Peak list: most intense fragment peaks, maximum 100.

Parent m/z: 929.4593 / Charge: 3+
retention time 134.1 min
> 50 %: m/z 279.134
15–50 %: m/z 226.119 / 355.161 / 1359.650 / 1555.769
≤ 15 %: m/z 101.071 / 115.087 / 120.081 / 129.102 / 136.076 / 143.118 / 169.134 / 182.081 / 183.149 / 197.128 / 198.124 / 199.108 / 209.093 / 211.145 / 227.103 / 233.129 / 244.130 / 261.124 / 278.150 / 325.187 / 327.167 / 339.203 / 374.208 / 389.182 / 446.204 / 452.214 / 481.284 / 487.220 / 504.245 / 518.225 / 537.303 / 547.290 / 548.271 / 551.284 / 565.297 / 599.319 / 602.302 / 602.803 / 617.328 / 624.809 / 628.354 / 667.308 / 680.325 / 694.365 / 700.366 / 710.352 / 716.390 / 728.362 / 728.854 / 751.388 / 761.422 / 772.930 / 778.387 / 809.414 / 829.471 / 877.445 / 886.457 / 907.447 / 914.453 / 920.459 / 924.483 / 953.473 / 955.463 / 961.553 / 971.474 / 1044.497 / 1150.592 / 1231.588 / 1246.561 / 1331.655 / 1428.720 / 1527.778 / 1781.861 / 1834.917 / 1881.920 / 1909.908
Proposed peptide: IGRFGYGYGPYQPVPEQPLYPQPY (confidence 99%)
Modifications: none | Monoisotopic mass: 2785.3540 Da | Precursor error: +0.7 ppm | Cleavages seen: 14 of 23 | Taxon: Homo sapiens | Order not fixed by the main ion series: I1-Y6, P10-Y11, P15-E16, P18-L19, P21-Q22
Peak identities: 182.081: y1 +Y, 279.134: y2 +P, 504.245: y4 +PQ, 667.308: y5 +Y, 877.445: y7 +PL, 694.365: b6, 751.388: b7 +G, 914.453: b8 +Y, 971.474: b9 +G, 1231.588: b11 +PY, 1359.650: b12 +Q, 680.325: b12²⁺, 728.854: b13²⁺ +P, 1555.769: b14 +V, 778.387: b14²⁺, 1781.861: b16 +PE, 1909.908: b17 +Q, 955.463: b17²⁺, 261.124: y2-H2O, 389.182: y3-H2O, 487.220: y4-NH3, 143.118: a2, 886.457: a8, 1331.655: a12, 1527.778: a14, 1881.920: a17, 169.134: int PV-CO, 183.149: int PL-CO, 197.128: int PV, 198.124: int QP-CO, 199.108: int PE-CO, 209.093: int PE-H2O, 211.145: int PL, 226.119: int QP, 227.103: int PE, 325.187: int QPV, 339.203: int QPL, 355.161: int PEQ, 374.208: int PLY, 446.204: int GPYQ, 452.214: int PEQP, 551.284: int PVPEQ, 565.297: int PEQPL, 599.319: int PLYPQ, 728.362: int PEQPLY, 101.071: imm. Q, 120.081: imm. F, 136.076: imm. Y

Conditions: The biological material was derived from Homo sapiens. Recorded for this sample: material: stimulated saliva; extract: LysC and trypsin digest; method: nano-LC C18 reversed phase, Q Exactive HF, top12 DDA HCD. MS/MS fragmentation: HCD.